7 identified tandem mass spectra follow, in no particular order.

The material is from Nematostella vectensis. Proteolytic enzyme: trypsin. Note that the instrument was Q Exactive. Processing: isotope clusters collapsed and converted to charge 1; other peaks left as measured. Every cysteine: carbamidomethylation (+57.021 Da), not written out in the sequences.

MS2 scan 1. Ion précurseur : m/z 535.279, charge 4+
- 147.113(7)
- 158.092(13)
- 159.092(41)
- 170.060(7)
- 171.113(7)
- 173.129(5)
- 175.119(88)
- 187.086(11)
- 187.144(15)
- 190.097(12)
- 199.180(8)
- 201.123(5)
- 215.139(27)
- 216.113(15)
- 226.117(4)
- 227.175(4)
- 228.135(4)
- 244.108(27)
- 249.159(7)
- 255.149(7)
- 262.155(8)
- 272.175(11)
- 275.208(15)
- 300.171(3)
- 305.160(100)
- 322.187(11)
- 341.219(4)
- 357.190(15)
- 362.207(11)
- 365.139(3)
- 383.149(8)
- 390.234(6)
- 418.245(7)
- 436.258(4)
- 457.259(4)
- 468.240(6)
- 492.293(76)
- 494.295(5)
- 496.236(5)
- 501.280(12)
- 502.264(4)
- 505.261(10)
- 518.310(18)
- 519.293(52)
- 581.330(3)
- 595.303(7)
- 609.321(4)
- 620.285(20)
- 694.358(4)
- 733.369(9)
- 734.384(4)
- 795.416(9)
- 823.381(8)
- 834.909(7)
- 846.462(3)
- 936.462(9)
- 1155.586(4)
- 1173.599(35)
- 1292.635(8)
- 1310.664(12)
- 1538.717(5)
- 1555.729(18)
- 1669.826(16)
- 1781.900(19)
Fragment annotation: y1 = 147.11, y2 = 275.21, y3 = 390.23, y4 = 505.26, y5 = 620.29, y6 = 733.37, y7 = 846.46, y10 = 1173.60, y11 = 1310.66, y13 = 1555.73, y14 2+ = 834.91, y15 = 1781.90, b2 = 171.11, b3 = 357.19, b11 = 1292.64, y10-H2O = 1155.59, y13-NH3 = 1538.72, b12-H2O 2+ = 694.36, int. LIN = 341.22, int. NMH = 383.15, int. INMH = 496.24, imm. W = 159.09
Top hit: LGWLINMHPTEILDDDKK
Match confidence: 99%
Formula: C96H152N24O29S
Theoretical neutral mass: 2137.0878 Da
Source protein: DNA polymerase epsilon catalytic subunit (NEMVEDRAFT_v1g119951, A7SIT9)

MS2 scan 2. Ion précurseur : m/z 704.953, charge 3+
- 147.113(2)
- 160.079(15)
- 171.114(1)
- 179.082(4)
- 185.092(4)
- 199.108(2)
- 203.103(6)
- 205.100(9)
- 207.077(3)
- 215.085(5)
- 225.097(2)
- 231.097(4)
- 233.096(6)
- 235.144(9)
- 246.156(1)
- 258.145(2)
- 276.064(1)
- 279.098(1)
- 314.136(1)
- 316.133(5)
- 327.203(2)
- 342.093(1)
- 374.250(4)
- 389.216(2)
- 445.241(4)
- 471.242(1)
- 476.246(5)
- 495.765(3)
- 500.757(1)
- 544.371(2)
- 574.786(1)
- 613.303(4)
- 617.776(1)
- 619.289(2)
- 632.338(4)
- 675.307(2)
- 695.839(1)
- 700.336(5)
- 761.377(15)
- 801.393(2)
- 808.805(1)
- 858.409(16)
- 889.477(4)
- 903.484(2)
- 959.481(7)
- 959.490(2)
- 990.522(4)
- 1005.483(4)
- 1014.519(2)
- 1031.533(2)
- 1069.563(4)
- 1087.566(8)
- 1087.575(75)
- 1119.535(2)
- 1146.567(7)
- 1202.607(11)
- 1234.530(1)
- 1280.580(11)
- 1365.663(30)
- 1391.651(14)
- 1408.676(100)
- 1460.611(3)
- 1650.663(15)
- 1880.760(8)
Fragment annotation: y1 = 147.11, y3 = 389.22, y4 = 476.25, y5 = 613.30, y6 = 700.34, y7 = 801.39, y8 = 858.41, y9 = 1005.48, y10 = 1119.54, y11 = 1234.53, y11 2+ = 617.78, y15 = 1650.66, y17 = 1880.76, b2 = 233.10, y2-NH3 = 258.15, y13-H2O = 1460.61, b2-H2O = 215.09, b3-H2O = 316.13, a2 = 205.10
Top hit: MTTEGDEDDNFGTSHSNQK
Match confidence: 99%
Formula: C83H125N25O38S
Theoretical neutral mass: 2111.8338 Da
Source protein: TOG domain-containing protein (NEMVEDRAFT_v1g168356, A7SAH1)

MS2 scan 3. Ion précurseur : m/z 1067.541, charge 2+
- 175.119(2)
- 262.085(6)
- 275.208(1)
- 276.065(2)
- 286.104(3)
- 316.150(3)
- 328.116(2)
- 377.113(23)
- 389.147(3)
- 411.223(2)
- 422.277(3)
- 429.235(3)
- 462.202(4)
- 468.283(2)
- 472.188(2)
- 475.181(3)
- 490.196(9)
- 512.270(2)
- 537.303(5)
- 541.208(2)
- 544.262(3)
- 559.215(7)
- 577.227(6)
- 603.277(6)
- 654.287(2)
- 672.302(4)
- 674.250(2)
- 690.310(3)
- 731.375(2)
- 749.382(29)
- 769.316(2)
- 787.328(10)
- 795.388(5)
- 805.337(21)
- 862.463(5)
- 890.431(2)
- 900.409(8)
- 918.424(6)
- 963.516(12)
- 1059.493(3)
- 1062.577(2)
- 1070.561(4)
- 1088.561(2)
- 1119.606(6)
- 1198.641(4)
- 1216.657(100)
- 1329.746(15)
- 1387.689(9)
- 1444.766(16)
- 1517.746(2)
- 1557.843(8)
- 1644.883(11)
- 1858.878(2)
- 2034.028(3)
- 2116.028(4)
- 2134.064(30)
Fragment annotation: y2 = 275.21, y3 = 422.28, y4 = 537.30, y6 = 749.38, y7 = 862.46, y8 = 963.52, y9 = 1062.58, y10 = 1119.61, y11 = 1216.66, y12 = 1329.75, y13 = 1444.77, y14 = 1557.84, y15 = 1644.88, b2 = 262.09, b3 = 377.11, b4 = 490.20, b5 = 577.23, b6 = 690.31, b7 = 805.34, b8 = 918.42, y6-H2O = 731.38, y11-H2O = 1198.64, b4-H2O = 472.19, b5-H2O = 559.22, b6-H2O = 672.30, b7-H2O = 787.33, b8-H2O = 900.41, a4 = 462.20, a8 = 890.43, parent = 2134.06, int. CD = 276.07, int. DLS = 316.15, int. PDD = 328.12, int. CDL = 389.15, int. DLSL = 429.24, int. PGVTL = 468.28, int. PDDF = 475.18, int. PDDFK = 603.28
Top hit: TCDLSLDIPGVTLPDDFKK
Match confidence: 99%
Formula: C94H152N22O32S
Theoretical neutral mass: 2133.0664 Da
Source protein: Calponin-homology (CH) domain-containing protein (NEMVEDRAFT_v1g239614, A7RNL3)

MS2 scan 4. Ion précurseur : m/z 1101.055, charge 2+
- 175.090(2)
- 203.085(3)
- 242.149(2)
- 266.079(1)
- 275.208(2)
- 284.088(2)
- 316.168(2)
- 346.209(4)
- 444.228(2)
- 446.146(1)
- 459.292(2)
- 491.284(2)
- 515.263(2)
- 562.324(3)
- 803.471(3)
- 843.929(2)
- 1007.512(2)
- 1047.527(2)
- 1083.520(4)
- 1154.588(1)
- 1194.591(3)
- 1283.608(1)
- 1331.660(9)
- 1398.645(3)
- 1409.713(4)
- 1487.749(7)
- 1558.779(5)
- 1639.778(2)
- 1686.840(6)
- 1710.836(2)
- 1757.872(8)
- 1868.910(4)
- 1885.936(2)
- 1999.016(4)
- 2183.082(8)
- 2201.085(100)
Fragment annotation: y2 = 275.21, y4 = 491.28, y5 = 562.32, y7 = 803.47, y9 = 1047.53, y10 = 1194.59, y11 = 1331.66, y13 = 1487.75, y14 = 1558.78, y16 = 1686.84, y16 2+ = 843.93, y17 = 1757.87, y18 = 1885.94, y19 = 1999.02, b2 = 203.09, b3 = 316.17, b4 = 444.23, b5 = 515.26, b11 = 1007.51, b12 = 1154.59, b13 = 1283.61, b14 = 1398.65, b16 = 1639.78, b17 = 1710.84, y18-NH3 = 1868.91, a2 = 175.09
Top hit: AMIQAGAAGVHFEDQLASEKK
Match confidence: 99%
Formula: C95H153N27O31S
Theoretical neutral mass: 2200.0947 Da
Source protein: isocitrate lyase (NEMVEDRAFT_v1g179675, A7RM89)

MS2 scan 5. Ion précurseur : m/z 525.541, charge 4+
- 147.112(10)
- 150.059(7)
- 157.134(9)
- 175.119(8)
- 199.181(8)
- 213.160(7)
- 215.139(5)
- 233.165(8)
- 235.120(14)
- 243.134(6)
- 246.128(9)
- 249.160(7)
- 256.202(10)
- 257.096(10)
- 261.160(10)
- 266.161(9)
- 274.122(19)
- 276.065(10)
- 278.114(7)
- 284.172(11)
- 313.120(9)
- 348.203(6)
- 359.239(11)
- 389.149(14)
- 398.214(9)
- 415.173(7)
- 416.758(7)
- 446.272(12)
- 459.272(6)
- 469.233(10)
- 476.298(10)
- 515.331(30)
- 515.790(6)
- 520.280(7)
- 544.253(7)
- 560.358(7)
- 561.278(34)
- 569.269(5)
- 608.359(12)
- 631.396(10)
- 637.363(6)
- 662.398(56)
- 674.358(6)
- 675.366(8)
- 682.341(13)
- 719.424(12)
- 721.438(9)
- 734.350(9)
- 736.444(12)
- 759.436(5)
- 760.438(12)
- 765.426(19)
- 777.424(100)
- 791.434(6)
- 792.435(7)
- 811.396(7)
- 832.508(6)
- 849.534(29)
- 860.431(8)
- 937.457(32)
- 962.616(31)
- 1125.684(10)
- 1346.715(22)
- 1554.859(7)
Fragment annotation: y1 = 147.11, y2 = 284.17, y3 = 398.21, y4 = 561.28, y5 = 674.36, y7 = 860.43, y9 2+ = 569.27, b4 = 476.30, b6 = 736.44, b7 = 849.53, b8 = 962.62, b9 = 1125.68, y2-H2O = 266.16, y4-NH3 = 544.25, b4-NH3 = 459.27, b6-NH3 = 719.42, b7-NH3 = 832.51, b7-NH3 2+ = 416.76, int. LPH = 348.20, int. YNH = 415.17, int. PHLFL = 608.36, int. PHLFLI = 721.44
Top hit: KLPHLFLIYNGEIYNHK
Match confidence: 99%
Formula: C101H151N25O24
Theoretical neutral mass: 2098.1364 Da
Source protein: Asparagine synthetase [glutamine-hydrolyzing] (NEMVEDRAFT_v1g163815, A7RXD3)

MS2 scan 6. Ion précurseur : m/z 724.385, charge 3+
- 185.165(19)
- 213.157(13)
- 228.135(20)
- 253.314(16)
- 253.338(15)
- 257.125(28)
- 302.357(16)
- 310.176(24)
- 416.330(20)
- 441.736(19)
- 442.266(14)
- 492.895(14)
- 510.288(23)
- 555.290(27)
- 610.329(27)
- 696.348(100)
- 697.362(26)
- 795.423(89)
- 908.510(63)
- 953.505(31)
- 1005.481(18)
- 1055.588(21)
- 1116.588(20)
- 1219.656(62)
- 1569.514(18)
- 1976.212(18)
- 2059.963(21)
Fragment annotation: y2 = 310.18, y4 = 510.29, y6 = 696.35, y7 = 795.42, y8 = 908.51, y9 = 1055.59, b3 = 257.13, b6 = 555.29, b10 = 953.51, int. LN = 228.14
Top hit: NAALNAVVEAYFLVGETVYK
Match confidence: 90%
Formula: C101H155N23O30
Theoretical neutral mass: 2170.1310 Da
Source protein: TOG domain-containing protein (NEMVEDRAFT_v1g183698, A7RZB8)

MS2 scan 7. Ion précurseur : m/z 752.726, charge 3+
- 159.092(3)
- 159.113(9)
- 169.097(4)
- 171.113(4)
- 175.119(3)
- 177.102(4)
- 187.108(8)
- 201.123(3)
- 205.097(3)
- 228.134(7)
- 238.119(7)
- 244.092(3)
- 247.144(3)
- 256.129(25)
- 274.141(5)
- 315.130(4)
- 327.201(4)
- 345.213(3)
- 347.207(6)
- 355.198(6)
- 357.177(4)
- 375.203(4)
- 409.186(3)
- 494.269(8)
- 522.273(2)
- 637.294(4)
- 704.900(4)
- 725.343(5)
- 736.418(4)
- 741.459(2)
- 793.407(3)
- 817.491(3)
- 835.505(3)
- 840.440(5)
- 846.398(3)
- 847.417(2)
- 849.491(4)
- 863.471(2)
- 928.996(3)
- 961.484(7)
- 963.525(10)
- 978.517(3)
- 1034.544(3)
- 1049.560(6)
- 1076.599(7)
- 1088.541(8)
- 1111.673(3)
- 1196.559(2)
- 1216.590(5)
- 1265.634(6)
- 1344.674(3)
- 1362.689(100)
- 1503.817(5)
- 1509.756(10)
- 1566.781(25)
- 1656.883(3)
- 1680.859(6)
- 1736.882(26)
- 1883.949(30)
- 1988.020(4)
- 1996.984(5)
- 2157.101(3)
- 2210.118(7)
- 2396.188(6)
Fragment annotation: y4 = 494.27, y7 = 849.49, y8 = 978.52, y9 = 1049.56, y11 = 1265.63, y12 = 1362.69, y13 = 1509.76, y14 = 1566.78, y15 2+ = 840.44, y16 = 1736.88, y17 = 1883.95, y20 = 2157.10, b2 = 187.11, b3 = 274.14, y8-NH3 = 961.48, y12-H2O = 1344.67, b2-H2O = 169.10, b3-H2O = 256.13, b4-H2O = 355.20, a2 = 159.11, int. GL = 171.11, int. FG-CO = 177.10, int. FG = 205.10, int. LN = 228.13, int. VF = 247.14, int. KFA = 347.21, int. ELN = 357.18, int. FGLG = 375.20
Top hit: VSSVFGLGFPSEAELNKFAEK
Match confidence: 99%
Formula: C104H158N24O32
Theoretical neutral mass: 2255.1474 Da
Source protein: WH1 domain-containing protein (NEMVEDRAFT_v1g91920, A7RSE6)